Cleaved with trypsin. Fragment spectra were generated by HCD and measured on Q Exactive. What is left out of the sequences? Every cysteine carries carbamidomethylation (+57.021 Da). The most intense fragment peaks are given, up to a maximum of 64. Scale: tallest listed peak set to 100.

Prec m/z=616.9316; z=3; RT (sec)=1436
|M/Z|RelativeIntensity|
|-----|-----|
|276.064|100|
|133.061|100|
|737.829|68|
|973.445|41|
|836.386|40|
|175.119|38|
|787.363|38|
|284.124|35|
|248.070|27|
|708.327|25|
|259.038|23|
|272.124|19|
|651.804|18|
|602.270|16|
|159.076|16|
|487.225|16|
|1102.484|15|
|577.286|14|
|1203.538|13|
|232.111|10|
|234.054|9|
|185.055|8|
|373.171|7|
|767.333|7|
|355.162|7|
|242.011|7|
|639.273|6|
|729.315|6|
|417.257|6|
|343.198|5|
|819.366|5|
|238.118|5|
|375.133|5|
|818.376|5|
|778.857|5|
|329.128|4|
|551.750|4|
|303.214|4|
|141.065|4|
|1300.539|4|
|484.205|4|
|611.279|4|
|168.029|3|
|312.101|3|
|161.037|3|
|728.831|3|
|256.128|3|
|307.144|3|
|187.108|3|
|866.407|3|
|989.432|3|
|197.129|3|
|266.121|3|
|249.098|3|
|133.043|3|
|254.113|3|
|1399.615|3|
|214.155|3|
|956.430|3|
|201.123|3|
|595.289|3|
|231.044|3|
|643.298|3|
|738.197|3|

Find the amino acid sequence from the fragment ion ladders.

Precursor: m/z 616.9316; charge: 3+; neutral mass: 1847.773 Da.

Reading from the C-terminal end, the y series starts at water plus a proton (19.018):
y1 175.119: +156.101 = R
y2 303.214: +128.095 = K
y3 417.257: +114.043 = N
y4 577.286: +160.029 = C(+57.02)
y5 708.327: +131.041 = M
y6 836.386: +128.059 = Q
y7 973.445: +137.059 = H
y8 1102.484: +129.039 = E
y9 1203.538: +101.054 = T
Between the last y ion and the whole peptide (MH+): 645.24 = a stretch of undetermined residues

b series from the N-terminal end, starting value H+ (1.007):
b2 276.064: +275.057 = a gap that could be C(+57.02) + D
b3 375.133: +99.069 = V

b 375.133 plus y 1203.538 differs from the neutral mass plus two protons by 271.12 = a gap that could be D + R

These singly charged ions give only part of the sequence: [275.057]V[271.12]TEHQMCNKR.

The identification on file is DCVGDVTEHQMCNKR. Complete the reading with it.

The gap of 275.057 is DC[Carbamidomethyl], calculated 275.058.
The gap of 271.12 is GDV, calculated 271.117.
Total: 1847.771 Da calculated, 1847.773 Da from the precursor.

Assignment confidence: 99%
Fragment annotation: imm(C(cam)) (133.04) | y1 (175.12) | int VT (201.12) | a2 (248.07) | int VGD (272.12) | b2 (276.06) | y2 (303.21) | int GDVT (373.17) | b3 (375.13) | y3 (417.26) | y7(2+) (487.23) | y8(2+) (551.75) | y4 (577.29) | y9(2+) (602.27) | y10-NH3(2+) (643.30) | y10(2+) (651.80) | y5 (708.33) | y12-H2O(2+) (728.83) | y12-NH3(2+) (729.32) | y12(2+) (737.83) | y13-NH3(2+) (778.86) | y13(2+) (787.36) | y6-NH3 (819.37) | y6 (836.39) | y7 (973.45) | y8 (1102.48) | y9 (1203.54) | y11-H2O (1399.62)